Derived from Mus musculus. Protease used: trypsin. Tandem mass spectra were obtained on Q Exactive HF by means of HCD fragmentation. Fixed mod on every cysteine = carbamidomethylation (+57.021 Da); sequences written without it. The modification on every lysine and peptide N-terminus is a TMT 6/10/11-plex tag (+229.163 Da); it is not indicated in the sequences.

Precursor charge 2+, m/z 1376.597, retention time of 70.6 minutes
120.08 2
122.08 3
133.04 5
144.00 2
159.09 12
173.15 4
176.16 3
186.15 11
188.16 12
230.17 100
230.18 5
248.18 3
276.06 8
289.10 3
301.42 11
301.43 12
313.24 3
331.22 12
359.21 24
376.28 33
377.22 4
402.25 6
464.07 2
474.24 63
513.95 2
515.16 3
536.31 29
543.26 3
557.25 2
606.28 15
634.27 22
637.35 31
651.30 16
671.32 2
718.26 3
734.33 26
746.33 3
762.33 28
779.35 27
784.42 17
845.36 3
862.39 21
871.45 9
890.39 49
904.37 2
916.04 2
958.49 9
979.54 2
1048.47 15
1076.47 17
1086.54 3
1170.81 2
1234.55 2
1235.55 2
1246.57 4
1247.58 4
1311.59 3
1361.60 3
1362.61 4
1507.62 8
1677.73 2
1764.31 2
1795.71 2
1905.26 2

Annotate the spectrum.
mz,ion
376.28,y1 +K
536.31,y2 +C
637.35,y3 +T
784.42,y4 +F
871.45,y5 +S
958.49,y6 +S
1086.54,y7 +Q
1246.57,y8 +C
1361.60,y9 +D
359.21,b1 +E
474.24,b2 +D
634.27,b3 +C
762.33,b4 +Q
890.39,b5 +Q
1076.47,b6 +W
331.22,a1
606.28,a3
734.33,a4
862.39,a5
1048.47,a6
276.06,internal DC
289.10,internal CQ
120.08,imm F
133.04,imm C(cam)
159.09,imm W
230.17,cleaved tag
1247.58,y8 isotope
1362.61,y9 isotope

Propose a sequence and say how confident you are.
#1 EDCQQWWEDCQSSFTCK (confidence 0.99)

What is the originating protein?
Folate receptor alpha (Folr1, P35846), residues 135 to 151.